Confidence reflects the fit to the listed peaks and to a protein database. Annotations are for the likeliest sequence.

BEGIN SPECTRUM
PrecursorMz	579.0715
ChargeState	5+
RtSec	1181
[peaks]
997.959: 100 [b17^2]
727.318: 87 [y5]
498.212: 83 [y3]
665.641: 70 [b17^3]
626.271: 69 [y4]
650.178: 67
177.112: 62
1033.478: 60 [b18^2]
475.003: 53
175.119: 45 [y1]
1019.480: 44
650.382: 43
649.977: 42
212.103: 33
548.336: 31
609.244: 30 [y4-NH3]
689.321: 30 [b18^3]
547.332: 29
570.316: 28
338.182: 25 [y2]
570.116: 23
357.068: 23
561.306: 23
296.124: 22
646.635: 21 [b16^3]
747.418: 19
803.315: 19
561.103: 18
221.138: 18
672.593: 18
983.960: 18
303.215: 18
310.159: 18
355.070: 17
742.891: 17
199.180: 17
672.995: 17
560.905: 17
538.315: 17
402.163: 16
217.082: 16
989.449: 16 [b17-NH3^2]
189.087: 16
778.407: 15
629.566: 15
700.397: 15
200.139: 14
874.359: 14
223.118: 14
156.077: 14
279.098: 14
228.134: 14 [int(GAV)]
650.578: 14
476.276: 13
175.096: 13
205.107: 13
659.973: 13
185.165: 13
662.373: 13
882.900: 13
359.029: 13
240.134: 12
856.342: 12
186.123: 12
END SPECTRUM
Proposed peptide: [Carbamidomethyl]-SGTHNMYREYRDLTVGGAVTQC[Carbamidomethyl]YR
Conf.: 15%
Alternatives: SGTH[Carbamidomethyl]NMYREYRDLTVGGAVTQC[Carbamidomethyl]YR, 10%
Observed mass: 2890.321 Da

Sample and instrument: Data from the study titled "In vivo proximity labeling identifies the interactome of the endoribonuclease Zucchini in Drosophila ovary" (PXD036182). The sample is from Drosophila melanogaster. Sample details: material: ovary; genotype: transgenic Zucchini-TurboID; treatment: bait: Zucchini-TurboID; extract: streptavidin-enriched biotinylated peptides. The peptides result from digestion with trypsin. Instrument: Orbitrap Eclipse (fragmentation by HCD).